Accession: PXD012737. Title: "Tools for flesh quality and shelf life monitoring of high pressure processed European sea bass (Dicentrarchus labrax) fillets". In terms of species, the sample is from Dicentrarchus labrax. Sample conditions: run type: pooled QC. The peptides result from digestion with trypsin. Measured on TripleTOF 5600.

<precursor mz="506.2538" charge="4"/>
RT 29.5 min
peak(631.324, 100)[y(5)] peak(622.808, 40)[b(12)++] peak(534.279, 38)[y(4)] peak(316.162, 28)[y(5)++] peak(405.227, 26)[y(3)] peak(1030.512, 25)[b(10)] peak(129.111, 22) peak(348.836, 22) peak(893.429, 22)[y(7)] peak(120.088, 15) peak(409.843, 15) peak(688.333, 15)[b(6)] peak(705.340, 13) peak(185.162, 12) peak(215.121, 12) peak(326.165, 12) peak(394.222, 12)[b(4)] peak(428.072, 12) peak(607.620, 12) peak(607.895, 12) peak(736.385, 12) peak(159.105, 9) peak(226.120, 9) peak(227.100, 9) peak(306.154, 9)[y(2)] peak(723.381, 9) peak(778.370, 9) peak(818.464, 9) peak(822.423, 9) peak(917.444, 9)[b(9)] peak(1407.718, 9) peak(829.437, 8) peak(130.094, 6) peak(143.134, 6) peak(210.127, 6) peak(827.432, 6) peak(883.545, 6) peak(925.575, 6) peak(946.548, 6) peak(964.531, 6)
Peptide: AKGHYMAGTLVDFPEVMR
Est. probability: 0.99
Modified residues: none
Error: -0.1 ppm
Explained intensity: 52%
Bonds covered: 10 of 17
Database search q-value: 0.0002
Protein match: Nebulin (NEB, A0A8C4F3W3)
Location: 4176-4193
Precursor neutral mass: 2020.986 Da
Stretches of unproven order: A1-H4, Y5-M6, A7-T9, M17-R18